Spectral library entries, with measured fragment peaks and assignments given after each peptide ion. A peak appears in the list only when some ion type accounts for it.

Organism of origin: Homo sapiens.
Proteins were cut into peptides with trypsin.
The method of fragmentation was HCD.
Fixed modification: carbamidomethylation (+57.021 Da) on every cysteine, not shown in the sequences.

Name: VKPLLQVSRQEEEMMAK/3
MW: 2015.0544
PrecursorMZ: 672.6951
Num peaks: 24
104.0535 3 imm. M
129.1027 100 y1-H2O
130.0868 3 y1-NH3
147.1132 5 y1
199.1811 2 int(LL-CO)
200.1398 2 y2-H2O
211.1445 8 b2-NH3
218.1504 6 y2
227.1760 2 int(LL)
228.1711 9 b2
324.2288 2 int(PLL)
349.1909 3 y3
452.2848 1 int(PLLQ)
480.2320 2 y4
596.9727 11 y15^3
609.2736 1 y5
639.6708 3 y16^3
669.3154 1 y11^2
733.3436 3 y12^2
738.3131 1 y6
789.8863 7 y13^2
846.4291 4 y14^2
886.4446 2 y15-NH3^2
894.9554 54 y15^2
Posterior probability: 99%